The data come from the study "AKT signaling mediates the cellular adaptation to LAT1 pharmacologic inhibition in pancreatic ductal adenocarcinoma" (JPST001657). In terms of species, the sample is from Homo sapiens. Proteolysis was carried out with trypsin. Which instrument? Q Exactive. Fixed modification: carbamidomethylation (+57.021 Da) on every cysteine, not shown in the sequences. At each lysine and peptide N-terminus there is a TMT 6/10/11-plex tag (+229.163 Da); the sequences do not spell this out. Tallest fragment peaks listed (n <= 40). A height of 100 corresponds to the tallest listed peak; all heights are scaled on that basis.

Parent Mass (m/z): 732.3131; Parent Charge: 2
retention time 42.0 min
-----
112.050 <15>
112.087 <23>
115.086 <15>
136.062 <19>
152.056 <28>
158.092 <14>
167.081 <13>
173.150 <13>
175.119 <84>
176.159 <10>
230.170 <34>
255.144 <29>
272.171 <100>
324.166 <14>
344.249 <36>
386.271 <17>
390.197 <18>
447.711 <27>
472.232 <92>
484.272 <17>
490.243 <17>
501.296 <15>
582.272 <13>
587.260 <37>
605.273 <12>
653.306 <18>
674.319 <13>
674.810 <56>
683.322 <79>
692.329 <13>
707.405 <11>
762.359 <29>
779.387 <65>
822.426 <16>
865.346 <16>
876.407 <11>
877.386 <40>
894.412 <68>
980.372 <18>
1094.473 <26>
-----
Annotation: 112.087 Imm-R-NH3, 158.092 y1-NH3, 175.119 y1, 230.170 intact tag, 255.144 y2-NH3, 272.171 y2, 386.271 b1, 390.197 b4^2, 447.711 b5^2, 472.232 y4-H3PO4, 484.272 b2-NH3, 501.296 b2, 587.260 y5-H3PO4, 683.322 parent-H3PO4^2, 762.359 b4-NH3, 779.387 b4, 865.346 y7-H3PO4, 876.407 b5-H2O, 877.386 b5-NH3, 894.412 b5, 980.372 y8-H3PO4, 1094.473 b7-H3PO4
Top candidate: RDYDDMS[+79.9663]PR
ID confidence: 99%
Modifications: phosphorylation on S7
Monoisotopic mass: 1462.6115 Da
Precursor error: +0.1 ppm
From protein: Heterogeneous nuclear ribonucleoprotein K (HNRNPK, P61978)
Species: Homo sapiens
Precursor neutral mass: 1462.612 Da